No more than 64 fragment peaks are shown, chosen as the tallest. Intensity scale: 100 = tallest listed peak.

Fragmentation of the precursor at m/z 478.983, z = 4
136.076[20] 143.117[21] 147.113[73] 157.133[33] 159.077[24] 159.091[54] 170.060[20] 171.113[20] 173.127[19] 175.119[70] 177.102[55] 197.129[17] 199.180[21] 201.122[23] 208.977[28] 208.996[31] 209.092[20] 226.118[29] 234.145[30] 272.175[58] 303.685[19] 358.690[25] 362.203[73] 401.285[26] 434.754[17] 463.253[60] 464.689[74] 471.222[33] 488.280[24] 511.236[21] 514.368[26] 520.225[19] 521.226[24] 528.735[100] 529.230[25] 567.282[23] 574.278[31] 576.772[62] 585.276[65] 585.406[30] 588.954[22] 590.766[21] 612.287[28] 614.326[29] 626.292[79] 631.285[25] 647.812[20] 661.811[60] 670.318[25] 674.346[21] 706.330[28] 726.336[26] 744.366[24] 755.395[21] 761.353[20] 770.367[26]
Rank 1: MNKQELIDAVAAQTGASK and a calcium ion in place of two protons (+37.947 Da), position not fixed by the fragments - 0.90
Protein match: Bacterial DNA-binding family protein (hupB, A0A081V8L5); Protein positions: 1-18
Peak annotations:
136.076[20][n/a] 143.117[21][int. AV-CO] 147.113[73][y1] 157.133[33][n/a] 159.077[24][int. TG] 159.091[54][n/a] 170.060[20][n/a] 171.113[20][int. AV] 173.127[19][n/a] 175.119[70][n/a] 177.102[55][n/a] 197.129[17][n/a] 199.180[21][n/a] 201.122[23][n/a] 208.977[28][n/a] 208.996[31][n/a] 209.092[20][n/a] 226.118[29][n/a] 234.145[30][y2] 272.175[58][n/a] 303.685[19][n/a] 358.690[25][n/a] 362.203[73][y4] 401.285[26][n/a] 434.754[17][n/a] 463.253[60][y5] 464.689[74][n/a] 471.222[33][n/a] 488.280[24][n/a] 511.236[21][n/a] 514.368[26][n/a] 520.225[19][y11-NH3²⁺] 521.226[24][n/a] 528.735[100][y11²⁺] 529.230[25][n/a] 567.282[23][n/a] 574.278[31][y6-NH3] 576.772[62][y12-NH3²⁺] 585.276[65][y12²⁺] 585.406[30][n/a] 588.954[22][n/a] 590.766[21][b10²⁺] 612.287[28][n/a] 614.326[29][n/a] 626.292[79][b11²⁺] 631.285[25][b5] 647.812[20][n/a] 661.811[60][b12²⁺] 670.318[25][n/a] 674.346[21][n/a] 706.330[28][y14²⁺] 726.336[26][n/a] 744.366[24][b6] 755.395[21][n/a] 761.353[20][y15-H2O²⁺] 770.367[26][y15²⁺]

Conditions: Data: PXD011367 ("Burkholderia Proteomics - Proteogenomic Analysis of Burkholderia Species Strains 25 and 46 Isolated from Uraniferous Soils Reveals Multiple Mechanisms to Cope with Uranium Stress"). Sample source (organism): Burkholderia sp. H5.7(2011). Experimental condition: strain: SRS-46; genome: SAMN08567954; material: cells; treatment: uranyl nitrate; dose: 1000 µM uranium; time: 1 day; medium: 4 M medium with 0.04% yeast extract. Digestion: trypsin. These spectra were measured on Q Exactive.